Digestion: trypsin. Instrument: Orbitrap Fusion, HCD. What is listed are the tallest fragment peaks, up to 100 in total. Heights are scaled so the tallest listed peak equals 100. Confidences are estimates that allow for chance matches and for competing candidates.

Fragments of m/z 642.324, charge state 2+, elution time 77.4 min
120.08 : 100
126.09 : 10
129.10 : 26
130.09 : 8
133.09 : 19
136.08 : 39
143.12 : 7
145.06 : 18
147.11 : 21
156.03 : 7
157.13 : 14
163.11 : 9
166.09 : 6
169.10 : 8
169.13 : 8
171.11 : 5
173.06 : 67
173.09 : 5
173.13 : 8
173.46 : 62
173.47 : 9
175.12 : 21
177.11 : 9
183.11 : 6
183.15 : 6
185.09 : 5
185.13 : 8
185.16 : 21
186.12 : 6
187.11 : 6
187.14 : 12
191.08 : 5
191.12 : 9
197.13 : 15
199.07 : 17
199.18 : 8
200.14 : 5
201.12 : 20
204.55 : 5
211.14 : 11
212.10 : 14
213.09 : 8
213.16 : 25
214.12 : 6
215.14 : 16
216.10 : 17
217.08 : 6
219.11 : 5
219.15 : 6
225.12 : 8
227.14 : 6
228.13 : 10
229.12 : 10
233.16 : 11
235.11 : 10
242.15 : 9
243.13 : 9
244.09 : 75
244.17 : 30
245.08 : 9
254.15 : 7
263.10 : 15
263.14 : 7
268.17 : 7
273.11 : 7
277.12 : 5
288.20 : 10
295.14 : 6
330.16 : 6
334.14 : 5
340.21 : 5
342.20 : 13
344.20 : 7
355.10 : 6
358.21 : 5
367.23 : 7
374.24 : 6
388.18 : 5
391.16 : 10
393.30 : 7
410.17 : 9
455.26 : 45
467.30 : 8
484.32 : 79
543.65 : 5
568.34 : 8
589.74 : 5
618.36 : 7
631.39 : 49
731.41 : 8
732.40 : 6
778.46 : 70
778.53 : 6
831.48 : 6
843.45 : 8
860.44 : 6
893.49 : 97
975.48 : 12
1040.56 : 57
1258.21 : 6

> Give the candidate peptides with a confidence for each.
DGAFDFFPVLR (secure)

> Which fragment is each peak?
120.08 → imm F
145.06 → a2
169.13 → internal PV-CO
173.06 → b2
175.12 → y1
185.16 → internal VL-CO
191.12 → internal AF-CO
197.13 → internal PV
213.16 → internal VL
216.10 → a3
219.11 → internal AF
235.11 → internal FD-CO
244.09 → b3
263.10 → internal FD
288.20 → y2
295.14 → internal FF
334.14 → internal AFD
344.20 → internal FPV
391.16 → b4
410.17 → internal FDF
467.30 → y4-NH3
484.32 → y4
631.39 → y5
778.46 → y6
893.49 → y7
1040.56 → y8

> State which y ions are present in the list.
y1, y2, y4, y5, y6, y7 and y8.

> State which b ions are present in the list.
b2, b3 and b4.

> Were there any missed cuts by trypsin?
Missed cleavages: none.

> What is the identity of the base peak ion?
You are looking at imm F at m/z 120.08, which corresponds to the immonium ion of phenylalanine.